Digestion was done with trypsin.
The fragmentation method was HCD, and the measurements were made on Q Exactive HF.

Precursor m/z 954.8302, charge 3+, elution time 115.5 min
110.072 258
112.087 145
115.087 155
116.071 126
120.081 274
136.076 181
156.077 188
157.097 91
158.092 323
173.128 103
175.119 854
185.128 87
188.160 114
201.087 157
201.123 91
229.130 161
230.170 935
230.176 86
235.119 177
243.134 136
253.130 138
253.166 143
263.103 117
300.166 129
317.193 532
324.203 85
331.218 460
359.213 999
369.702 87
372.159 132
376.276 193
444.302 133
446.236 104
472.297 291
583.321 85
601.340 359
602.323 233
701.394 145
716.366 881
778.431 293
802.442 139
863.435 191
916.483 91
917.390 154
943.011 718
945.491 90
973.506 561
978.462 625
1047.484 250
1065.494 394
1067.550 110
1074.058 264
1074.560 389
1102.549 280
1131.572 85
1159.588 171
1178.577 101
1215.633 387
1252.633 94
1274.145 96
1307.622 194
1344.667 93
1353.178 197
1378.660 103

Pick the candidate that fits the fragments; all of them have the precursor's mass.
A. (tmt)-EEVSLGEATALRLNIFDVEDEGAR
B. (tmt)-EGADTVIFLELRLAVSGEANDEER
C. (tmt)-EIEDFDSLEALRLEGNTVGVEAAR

Answer: C ((tmt)-EIEDFDSLEALRLEGNTVGVEAAR).

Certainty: 99%
Peak annotations:
112.087 immonium R-NH3
120.081 immonium F
157.097 int. VG
158.092 y1-NH3
173.128 int. SL-CO
175.119 y1
185.128 int. AL
201.087 int. EA
201.123 int. SL
229.130 y2-NH3
230.170 cleaved tag
243.134 int. IE
263.103 int. DF
300.166 y3-NH3
317.193 y3
331.218 a1
359.213 b1
444.302 a2
446.236 y4
472.297 b2
601.340 b3
602.323 y6
701.394 y7
716.366 b4
778.431 y15^2
802.442 y8
863.435 b5
916.483 y9
943.011 y18^2
945.491 b14^2
973.506 y10
978.462 b6
1047.484 b7-H2O
1065.494 b7
1074.058 y20^2
1074.560 y20^2 isotope
1102.549 y11
1131.572 y21^2
1159.588 b19^2
1178.577 b8
1215.633 y12
1252.633 y23^2
1307.622 b9
1378.660 b10